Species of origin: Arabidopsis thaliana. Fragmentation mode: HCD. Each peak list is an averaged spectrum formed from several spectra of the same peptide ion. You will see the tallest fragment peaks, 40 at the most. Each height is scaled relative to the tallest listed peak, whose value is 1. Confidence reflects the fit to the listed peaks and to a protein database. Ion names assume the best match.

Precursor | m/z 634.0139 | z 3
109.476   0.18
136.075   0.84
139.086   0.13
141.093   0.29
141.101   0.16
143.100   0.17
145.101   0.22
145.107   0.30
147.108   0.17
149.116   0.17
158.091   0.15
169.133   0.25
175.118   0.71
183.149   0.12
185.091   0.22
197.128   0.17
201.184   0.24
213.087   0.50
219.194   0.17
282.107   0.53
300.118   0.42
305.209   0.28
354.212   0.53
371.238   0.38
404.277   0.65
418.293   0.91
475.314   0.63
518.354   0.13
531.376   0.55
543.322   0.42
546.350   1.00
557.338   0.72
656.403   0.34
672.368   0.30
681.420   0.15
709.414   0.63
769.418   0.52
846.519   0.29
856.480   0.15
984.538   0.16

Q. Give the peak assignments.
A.
175.118,y1
371.238,y3
557.338,y5
672.368,y6
769.418,y7
404.277,b1
475.314,b2
546.350,b3
709.414,b4
856.480,b5
984.538,b7
158.091,y1-NH3
354.212,y3-NH3
518.354,a3
681.420,a4
169.133,internal VP-CO
185.091,internal PD-CO
197.128,internal VP
213.087,internal PD
282.107,internal PDS-H2O
300.118,internal PDS
136.075,imm. Y
305.209,intact tag

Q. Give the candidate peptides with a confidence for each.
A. [iTRAQ8plex]-VAAYFAGFPDSVPVR
Est. probability: 99%
Next best: -